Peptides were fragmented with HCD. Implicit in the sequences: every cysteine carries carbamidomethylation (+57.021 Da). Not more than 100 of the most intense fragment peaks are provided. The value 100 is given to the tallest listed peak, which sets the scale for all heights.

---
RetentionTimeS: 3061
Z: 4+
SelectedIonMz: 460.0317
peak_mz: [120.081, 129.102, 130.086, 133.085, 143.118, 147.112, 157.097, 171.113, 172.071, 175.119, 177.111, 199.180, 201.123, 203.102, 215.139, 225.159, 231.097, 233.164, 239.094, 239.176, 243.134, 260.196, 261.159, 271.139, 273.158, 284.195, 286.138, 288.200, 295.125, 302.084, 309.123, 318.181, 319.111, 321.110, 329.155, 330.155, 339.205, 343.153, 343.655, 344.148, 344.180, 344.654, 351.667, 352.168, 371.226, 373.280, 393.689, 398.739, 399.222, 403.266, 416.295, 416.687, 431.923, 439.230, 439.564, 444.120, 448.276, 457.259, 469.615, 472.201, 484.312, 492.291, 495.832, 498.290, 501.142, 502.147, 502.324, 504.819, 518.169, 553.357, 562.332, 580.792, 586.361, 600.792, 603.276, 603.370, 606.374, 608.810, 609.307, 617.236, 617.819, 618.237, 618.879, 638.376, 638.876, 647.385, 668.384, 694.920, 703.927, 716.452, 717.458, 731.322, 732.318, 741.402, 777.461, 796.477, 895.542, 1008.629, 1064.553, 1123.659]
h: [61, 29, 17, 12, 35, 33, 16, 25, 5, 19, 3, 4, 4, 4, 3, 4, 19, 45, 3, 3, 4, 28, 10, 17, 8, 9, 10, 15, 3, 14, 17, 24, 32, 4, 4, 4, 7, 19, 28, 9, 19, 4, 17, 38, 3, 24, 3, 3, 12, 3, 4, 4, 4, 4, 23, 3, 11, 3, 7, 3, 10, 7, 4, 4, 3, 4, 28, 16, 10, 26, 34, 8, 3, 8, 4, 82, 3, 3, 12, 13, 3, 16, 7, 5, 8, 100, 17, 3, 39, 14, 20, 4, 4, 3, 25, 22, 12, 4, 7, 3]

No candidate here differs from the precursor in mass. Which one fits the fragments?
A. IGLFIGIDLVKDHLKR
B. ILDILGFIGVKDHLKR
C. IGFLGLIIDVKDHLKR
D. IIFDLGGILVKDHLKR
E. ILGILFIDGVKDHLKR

Pick A, IGLFIGIDLVKDHLKR.

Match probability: 99%
Annotated peaks:
mz,ion
175.12,y1
416.30,y3
553.36,y4
668.38,y5
796.48,y6
398.74,y6 2+
895.54,y7
448.28,y7 2+
1008.63,y8
504.82,y8 2+
1123.66,y9
562.33,y9 2+
618.88,y10 2+
647.39,y11 2+
431.92,y11 3+
703.93,y12 2+
469.62,y12 3+
777.46,y13 2+
171.11,b2
284.20,b3
638.38,y11-H2O 2+
638.88,y11-NH3 2+
694.92,y12-H2O 2+
143.12,a2
286.14,internal-GID
318.18,internal-GLF
399.22,internal-IGID
120.08,Imm-F